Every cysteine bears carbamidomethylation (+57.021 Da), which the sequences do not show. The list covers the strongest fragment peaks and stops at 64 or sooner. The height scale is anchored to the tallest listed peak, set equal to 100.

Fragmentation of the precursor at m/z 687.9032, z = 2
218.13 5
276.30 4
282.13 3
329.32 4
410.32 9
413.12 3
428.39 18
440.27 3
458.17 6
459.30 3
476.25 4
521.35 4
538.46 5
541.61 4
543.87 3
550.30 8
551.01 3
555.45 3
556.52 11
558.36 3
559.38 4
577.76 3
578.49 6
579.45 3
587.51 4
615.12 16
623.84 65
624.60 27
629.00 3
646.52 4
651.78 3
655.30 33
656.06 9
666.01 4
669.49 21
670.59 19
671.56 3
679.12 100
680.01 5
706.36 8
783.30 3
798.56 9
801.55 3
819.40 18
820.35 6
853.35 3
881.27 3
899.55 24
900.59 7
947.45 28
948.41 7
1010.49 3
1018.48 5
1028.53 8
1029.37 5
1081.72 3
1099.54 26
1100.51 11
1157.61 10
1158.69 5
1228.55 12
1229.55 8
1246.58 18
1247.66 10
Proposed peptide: KFAETEIKPIAK (confidence 0.99)
PTMs: none; Molecular formula: C64H107N15O18; Mass error: -0.0 ppm; Explained intensity: 72%; Protein: Acyl-CoA dehydrogenase (acdA_1, A0A136WBL6); Protein's organism: Anaerotignum neopropionicum; Precursor neutral mass: 1373.792 Da
Peak assignments:
m/z 679.12: prec-H2O 2+
m/z 623.84: y11 2+
m/z 947.45: b8
m/z 1099.54: y10
m/z 899.55: y8
m/z 669.49: y6
m/z 428.39: y4
m/z 1246.58: y11
m/z 819.40: b7
m/z 615.12: b11 2+ or y11-H2O 2+
m/z 1228.55: b11
m/z 556.52: y5
m/z 1100.51: y10 iso1
m/z 1157.61: b10
m/z 1247.66: y11 iso1
m/z 798.56: y7
m/z 410.32: y4-H2O or b7 2+
m/z 1028.53: y9
m/z 1229.55: b11 iso1
m/z 706.36: b6
m/z 550.30: y10 2+
m/z 948.41: b8 iso1
m/z 900.59: y8 iso1
m/z 820.35: b7 iso1
m/z 458.17: b4-H2O
m/z 1158.69: b10 iso1
m/z 1029.37: y9 iso1
m/z 218.13: y2
m/z 559.38: b5-H2O
m/z 476.25: b4
m/z 1010.49: y9-H2O

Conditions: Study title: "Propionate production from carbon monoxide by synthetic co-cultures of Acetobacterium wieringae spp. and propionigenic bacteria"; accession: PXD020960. Species in the dataset: Acetobacterium wieringae and Anaerotignum neopropionicum DSM 3847. The study asks how a synthetic co-culture of the carboxydotrophic acetogen Acetobacterium wieringae strain JM and the propionigenic Anaerotignum neopropionicum converts carbon monoxide into propionate. Co-cultures grown on CO with acetate were sampled for proteomics at the acetogenic phase (day 4) and at later propionigenic phases (days 11 and 15); gel lanes were cut into slices and measured separately. Experimental condition: strain: Acetobacterium wieringae strain JM + Anaerotignum neopropionicum DSM 3847; material: cell pellet; treatment: carbon monoxide with 20 mM acetate; medium: basal medium with 1 mM formate, 0.1 g/L yeast extract, 20 mM acetate, CO/N2/CO2 (50:30:20) headspace; time: day 4; extract: SDS lysate, in-gel trypsin digest; fraction: gel slice 2. The digestion used trypsin. Mass spectrometer: LTQ Orbitrap. Fragmentation method: CID. MS2 resolution: low (0.5 m/z tolerance).